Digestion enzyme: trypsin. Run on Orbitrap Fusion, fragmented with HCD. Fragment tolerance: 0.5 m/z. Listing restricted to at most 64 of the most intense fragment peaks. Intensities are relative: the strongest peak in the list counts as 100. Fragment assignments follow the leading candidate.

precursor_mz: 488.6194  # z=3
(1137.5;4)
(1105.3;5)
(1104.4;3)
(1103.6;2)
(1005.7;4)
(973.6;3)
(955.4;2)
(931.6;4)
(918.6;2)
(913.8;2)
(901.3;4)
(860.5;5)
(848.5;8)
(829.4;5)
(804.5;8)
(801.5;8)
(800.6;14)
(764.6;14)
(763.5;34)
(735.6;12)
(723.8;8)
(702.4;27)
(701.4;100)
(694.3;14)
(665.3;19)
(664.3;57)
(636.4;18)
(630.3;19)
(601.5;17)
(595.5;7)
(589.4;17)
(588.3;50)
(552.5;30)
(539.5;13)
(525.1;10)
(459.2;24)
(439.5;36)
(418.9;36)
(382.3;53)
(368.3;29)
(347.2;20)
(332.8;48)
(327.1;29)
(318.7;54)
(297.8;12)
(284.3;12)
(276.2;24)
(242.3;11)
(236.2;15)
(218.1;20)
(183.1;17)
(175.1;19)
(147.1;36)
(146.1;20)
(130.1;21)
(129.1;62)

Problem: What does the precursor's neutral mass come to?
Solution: 1462.836 Da [(m/z − 1.00728) × 3].

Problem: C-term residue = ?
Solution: Lysine [K].

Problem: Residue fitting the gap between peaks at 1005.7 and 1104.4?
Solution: Delta = 98.7; match: valine (V) (residue mass 99.1).

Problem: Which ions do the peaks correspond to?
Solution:
- 147.1: y1 +K
- 459.2: y4 +VGR
- 588.3: y5 +E
- 701.4: y6 +I
- 800.6: y7 +V
- 332.8: b5^2
- 763.5: b6 +V
- 382.3: b6^2
- 1005.7: b8 +IE
- 1104.4: b9 +V
- 129.1: y1-H2O
- 636.4: a5
- 276.2: b4^2 or b2-H2O
- 664.3: b5 or y11^2
- 589.4: y5 13C
- 702.4: y6 13C
- 764.6: b6 13C
- 801.5: y7 13C

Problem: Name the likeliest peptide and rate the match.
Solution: HREQLVIEVGRK (prob. 99%)

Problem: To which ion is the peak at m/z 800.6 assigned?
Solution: m/z 800.6 is identified as y7, representing the last 7 residues (VIEVGRK), charge 1+.

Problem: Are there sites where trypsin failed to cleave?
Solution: After R2 and R11; 2 in total.